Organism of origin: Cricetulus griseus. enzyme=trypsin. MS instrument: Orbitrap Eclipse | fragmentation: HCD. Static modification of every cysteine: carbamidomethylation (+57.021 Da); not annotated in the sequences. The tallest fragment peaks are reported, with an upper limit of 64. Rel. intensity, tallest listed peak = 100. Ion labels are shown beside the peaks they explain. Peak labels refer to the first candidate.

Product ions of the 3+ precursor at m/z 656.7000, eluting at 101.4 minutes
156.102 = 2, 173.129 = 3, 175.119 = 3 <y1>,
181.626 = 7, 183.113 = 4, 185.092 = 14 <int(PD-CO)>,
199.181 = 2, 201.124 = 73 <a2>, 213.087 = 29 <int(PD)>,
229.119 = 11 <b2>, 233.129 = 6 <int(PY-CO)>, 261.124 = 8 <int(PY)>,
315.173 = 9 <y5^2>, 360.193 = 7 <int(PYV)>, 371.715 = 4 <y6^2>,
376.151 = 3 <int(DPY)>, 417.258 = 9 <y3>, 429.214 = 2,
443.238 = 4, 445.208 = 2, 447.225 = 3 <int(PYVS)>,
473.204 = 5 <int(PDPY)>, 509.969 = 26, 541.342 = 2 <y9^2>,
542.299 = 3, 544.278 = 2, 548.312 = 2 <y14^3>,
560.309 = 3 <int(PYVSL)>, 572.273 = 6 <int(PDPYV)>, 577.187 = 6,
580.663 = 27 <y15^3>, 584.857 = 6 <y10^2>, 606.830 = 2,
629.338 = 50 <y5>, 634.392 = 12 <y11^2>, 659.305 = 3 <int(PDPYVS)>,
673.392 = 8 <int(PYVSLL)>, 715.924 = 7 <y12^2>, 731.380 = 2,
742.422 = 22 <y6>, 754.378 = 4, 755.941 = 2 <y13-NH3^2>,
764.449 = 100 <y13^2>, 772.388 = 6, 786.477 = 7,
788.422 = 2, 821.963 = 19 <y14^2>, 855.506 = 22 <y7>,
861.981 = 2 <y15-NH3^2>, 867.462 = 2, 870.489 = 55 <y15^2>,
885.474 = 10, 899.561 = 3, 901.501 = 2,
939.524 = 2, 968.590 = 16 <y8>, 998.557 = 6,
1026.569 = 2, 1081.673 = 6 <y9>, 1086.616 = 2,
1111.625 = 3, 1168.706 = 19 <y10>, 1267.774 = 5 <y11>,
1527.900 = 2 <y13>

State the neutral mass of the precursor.
1967.078 Da, from (m/z − 1.00728) × 3.

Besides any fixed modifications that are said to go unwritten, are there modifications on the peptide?
No, nothing to report.

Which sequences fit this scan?
DLPDPYVSLLLLPDKNR
Conf.: 99%